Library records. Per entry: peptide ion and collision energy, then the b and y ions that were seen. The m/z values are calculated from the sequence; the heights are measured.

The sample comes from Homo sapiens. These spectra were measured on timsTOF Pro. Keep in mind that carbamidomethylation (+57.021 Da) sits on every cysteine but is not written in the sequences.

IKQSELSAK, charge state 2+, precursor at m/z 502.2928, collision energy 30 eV
305.182 (I=4934) y3
370.245 (I=2734) b3
418.266 (I=5200) y4
547.309 (I=10000) y5
634.341 (I=8599) y6
699.404 (I=3132) b6
762.399 (I=6802) y7
786.436 (I=667) b7
890.494 (I=4600) y8

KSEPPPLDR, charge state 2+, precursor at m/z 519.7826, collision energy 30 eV
403.230 (I=6338) y3
500.283 (I=8838) y4
597.336 (I=9375) y5
694.388 (I=8569) y6
823.431 (I=10000) y7
864.446 (I=5356) b8
910.463 (I=6875) y8

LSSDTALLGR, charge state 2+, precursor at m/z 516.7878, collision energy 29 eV
201.123 (I=2056) b2
232.140 (I=4146) y2
345.224 (I=3762) y3
403.182 (I=3135) b4
458.309 (I=5298) y4
529.346 (I=4077) y5
575.267 (I=314) b6
630.393 (I=7910) y6
688.351 (I=2474) b7
745.420 (I=4705) y7
832.452 (I=10000) y8
919.484 (I=9546) y9

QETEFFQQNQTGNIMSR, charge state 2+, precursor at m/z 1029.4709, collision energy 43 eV
359.156 (I=6641) b3
393.191 (I=8936) y3
488.199 (I=2869) b4
506.276 (I=6392) y4
635.267 (I=5244) b5
677.340 (I=7051) y6
778.388 (I=4753) y7
906.446 (I=5820) y8
910.394 (I=8198) b7
1020.489 (I=10000) y9
1038.453 (I=5820) b8
1148.548 (I=6475) y10
1276.606 (I=4590) y11
1423.675 (I=3853) y12

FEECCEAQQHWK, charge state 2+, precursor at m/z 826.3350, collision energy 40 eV
726.368 (I=8730) y5
797.405 (I=5874) y6
926.302 (I=10000) b7
1054.360 (I=7144) b8
1319.478 (I=4285) b10
1505.557 (I=3333) b11

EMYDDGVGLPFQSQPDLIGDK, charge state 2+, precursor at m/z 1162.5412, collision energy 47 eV
319.161 (I=3035) y3
432.245 (I=6343) y4
545.329 (I=6069) y5
654.208 (I=6138) b5
711.229 (I=621) b6
757.409 (I=5723) y7
810.297 (I=5449) b7
867.319 (I=6274) b8
885.468 (I=2827) y8
972.500 (I=5381) y9
980.403 (I=6826) b9
1100.558 (I=621) y10
1344.679 (I=10000) y12
1457.763 (I=3379) y13
1514.785 (I=3518) y14